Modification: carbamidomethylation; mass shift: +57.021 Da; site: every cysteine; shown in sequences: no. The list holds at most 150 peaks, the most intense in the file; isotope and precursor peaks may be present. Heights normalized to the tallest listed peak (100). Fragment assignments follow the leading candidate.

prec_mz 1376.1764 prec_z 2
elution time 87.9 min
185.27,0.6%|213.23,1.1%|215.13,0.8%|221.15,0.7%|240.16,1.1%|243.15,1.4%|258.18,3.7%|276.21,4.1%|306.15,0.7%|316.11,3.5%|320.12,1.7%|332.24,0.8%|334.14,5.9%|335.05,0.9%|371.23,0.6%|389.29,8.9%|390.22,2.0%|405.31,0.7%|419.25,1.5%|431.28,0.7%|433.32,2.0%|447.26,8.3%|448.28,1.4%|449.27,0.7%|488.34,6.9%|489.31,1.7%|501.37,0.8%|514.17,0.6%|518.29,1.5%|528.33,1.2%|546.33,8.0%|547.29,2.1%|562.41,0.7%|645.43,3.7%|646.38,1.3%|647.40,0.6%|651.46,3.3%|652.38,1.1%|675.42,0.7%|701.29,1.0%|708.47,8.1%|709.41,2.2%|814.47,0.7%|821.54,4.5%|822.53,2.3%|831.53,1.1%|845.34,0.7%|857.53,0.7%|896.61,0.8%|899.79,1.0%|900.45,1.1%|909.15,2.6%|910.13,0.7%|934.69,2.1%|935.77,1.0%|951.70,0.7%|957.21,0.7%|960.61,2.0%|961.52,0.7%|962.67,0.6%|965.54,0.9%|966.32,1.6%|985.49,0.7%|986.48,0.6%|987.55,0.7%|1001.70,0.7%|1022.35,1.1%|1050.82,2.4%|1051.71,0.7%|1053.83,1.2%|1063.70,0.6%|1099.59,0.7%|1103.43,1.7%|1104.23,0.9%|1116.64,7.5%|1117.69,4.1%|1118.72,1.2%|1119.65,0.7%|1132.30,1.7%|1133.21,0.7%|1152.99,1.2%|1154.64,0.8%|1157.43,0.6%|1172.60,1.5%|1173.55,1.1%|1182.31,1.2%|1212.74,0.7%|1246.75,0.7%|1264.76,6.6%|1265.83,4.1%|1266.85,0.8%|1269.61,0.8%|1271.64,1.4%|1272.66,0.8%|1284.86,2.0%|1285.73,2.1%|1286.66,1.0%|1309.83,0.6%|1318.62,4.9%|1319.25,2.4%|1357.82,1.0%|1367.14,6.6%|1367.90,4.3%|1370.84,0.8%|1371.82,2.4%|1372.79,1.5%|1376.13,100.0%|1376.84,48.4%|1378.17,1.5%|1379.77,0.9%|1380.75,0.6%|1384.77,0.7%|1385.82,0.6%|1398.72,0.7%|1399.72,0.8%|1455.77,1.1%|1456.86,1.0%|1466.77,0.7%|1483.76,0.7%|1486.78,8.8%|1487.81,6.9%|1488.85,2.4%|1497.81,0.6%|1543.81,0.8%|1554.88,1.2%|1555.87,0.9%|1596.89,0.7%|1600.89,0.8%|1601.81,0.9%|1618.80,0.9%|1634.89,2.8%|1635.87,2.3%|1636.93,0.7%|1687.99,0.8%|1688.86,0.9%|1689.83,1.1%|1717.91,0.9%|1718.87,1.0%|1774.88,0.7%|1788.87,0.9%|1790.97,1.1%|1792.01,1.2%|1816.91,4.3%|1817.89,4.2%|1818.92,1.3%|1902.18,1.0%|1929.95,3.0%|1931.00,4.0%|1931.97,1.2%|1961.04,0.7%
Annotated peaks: nothing assigned
Interpretation: no confident match
Precursor neutral mass: 2750.338 Da

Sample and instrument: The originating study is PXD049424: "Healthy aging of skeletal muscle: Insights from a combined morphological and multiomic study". This sample is of Homo sapiens origin. The sample: material: skeletal muscle biopsy; clinical group: healthy (no neuromuscular disorder); extract: whole tissue protein lysate, tryptic digest. Protease used: trypsin. Instrument: Orbitrap Fusion Lumos; fragmentation: HCD. The fragment scans are low resolution (about ±0.5 m/z).